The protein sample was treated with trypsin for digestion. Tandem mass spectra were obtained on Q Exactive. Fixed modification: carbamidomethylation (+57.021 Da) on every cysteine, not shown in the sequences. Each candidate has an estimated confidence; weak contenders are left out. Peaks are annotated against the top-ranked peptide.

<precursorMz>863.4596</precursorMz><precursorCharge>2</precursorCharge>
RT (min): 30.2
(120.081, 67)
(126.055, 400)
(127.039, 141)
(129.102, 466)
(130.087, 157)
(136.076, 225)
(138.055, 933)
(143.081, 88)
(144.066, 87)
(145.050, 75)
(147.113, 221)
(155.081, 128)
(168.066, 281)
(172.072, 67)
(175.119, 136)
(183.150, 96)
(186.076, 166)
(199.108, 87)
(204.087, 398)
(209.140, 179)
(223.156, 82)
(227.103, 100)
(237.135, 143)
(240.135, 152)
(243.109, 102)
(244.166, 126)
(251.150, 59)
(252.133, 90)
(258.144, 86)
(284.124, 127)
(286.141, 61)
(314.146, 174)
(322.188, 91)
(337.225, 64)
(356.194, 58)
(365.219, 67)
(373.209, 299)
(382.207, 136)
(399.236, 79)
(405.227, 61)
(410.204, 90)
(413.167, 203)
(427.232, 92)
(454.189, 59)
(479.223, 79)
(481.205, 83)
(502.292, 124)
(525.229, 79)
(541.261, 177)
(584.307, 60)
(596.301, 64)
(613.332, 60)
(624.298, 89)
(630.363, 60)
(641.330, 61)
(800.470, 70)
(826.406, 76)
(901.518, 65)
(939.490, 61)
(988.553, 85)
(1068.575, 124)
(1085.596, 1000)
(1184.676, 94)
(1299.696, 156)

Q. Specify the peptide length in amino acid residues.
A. 17 residues in total.

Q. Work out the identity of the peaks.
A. 1085.596 = y10 | 129.102 = y1-H2O | 147.113 = y1 | 314.146 = b4 | 130.087 = y1-NH3 | 1299.696 = y12 | 1068.575 = y10-NH3 | 502.292 = y4 | 243.109 = internal AGN | 1184.676 = y11 | 427.232 = b5 | 410.204 = b5-NH3 | 624.298 = b7-NH3 | 143.081 = b2 | 988.553 = y9 | 525.229 = b6-NH3 | 399.236 = a5 | 800.470 = y7 | 901.518 = y8 | 641.330 = b7 | 286.141 = internal PST | 613.332 = y5-NH3 | 584.307 = internal PSTGLQ | 630.363 = y5 | 356.194 = internal LQN

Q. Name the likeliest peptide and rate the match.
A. AAGNIDVPSTGLQNQLK
Match probability: 99%
Close rivals: none